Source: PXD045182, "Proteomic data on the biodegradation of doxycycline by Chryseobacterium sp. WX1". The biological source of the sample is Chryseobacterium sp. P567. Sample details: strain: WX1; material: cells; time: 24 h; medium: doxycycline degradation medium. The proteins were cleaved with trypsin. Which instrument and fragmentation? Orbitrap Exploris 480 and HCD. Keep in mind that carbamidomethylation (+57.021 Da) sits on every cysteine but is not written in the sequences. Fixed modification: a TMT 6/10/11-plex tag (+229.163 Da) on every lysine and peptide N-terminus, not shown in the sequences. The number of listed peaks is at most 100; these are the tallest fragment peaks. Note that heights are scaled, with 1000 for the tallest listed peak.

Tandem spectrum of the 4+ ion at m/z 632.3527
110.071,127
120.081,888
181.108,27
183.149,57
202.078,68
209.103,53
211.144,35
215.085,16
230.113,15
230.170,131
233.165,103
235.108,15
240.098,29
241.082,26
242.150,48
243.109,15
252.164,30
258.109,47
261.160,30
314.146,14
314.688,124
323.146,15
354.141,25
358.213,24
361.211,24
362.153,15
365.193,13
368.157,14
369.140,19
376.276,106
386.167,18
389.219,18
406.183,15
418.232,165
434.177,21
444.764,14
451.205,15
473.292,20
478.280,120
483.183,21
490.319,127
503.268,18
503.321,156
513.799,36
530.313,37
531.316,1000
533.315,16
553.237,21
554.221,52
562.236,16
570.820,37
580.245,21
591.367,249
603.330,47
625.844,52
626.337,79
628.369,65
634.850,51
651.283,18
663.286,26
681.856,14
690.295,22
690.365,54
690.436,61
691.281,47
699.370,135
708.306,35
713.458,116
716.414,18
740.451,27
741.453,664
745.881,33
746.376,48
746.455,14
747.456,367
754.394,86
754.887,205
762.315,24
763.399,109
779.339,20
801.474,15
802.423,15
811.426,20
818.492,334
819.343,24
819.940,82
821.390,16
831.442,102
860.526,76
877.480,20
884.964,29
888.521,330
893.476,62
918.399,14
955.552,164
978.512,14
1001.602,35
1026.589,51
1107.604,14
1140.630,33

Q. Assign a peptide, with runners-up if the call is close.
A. MGIPIFIQEQNAHAGVTNK, probability 99%

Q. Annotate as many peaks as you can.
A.
110.071: imm(H)
120.081: imm(F)
181.108: int. AH-CO
183.149: int. IP-CO
209.103: int. AH
211.144: int. IP
230.113: int. QE-CO
230.170: whole tag
233.165: int. IF-CO
240.098: int. QE-H2O
242.150: int. IQ
243.109: int. QN
258.109: int. QE
261.160: int. IF
314.146: int. QNA
323.146: int. NAH
358.213: int. PIF
361.211: b1
365.193: int. HAGV
368.157: int. QEQ-H2O
376.276: y1
386.167: int. QEQ
389.219: int. FIQ
418.232: b2
451.205: int. QNAH
473.292: y2-NH3
478.280: y7²⁺
490.319: y2
503.321: a3
513.799: y8²⁺
531.316: b3
570.820: y9²⁺
591.367: y3
625.844: y10-H2O²⁺
626.337: y10-NH3²⁺
628.369: b4
634.850: y10²⁺
690.365: y11-H2O²⁺
690.436: y4
699.370: y11²⁺
713.458: a5
741.453: b5
747.456: y5
754.394: y12-H2O²⁺
754.887: y12-NH3²⁺
763.399: y12²⁺
801.474: y6-NH3
811.426: y13-NH3²⁺
818.492: y6
819.940: y13²⁺
860.526: a6
884.964: y14-NH3²⁺
888.521: b6
893.476: y14²⁺
955.552: y7
1001.602: b7
1026.589: y8
1140.630: y9

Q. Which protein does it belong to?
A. UDP-N-acetylglucosamine--N-acetylmuramyl-(pentapeptide) pyrophosphoryl-undecaprenol N-acetylglucosamine transferase (murG, A0A0N0IVE8, Chryseobacterium indologenes), residues 118 to 136.

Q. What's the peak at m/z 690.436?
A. For m/z 690.436, the assignment is y4: the last 4 residues (VTNK), charge 1+.

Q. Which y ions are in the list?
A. y1, y2, y3, y4, y5, y6, y7, y8, y9, y10, y11, y12, y13 and y14.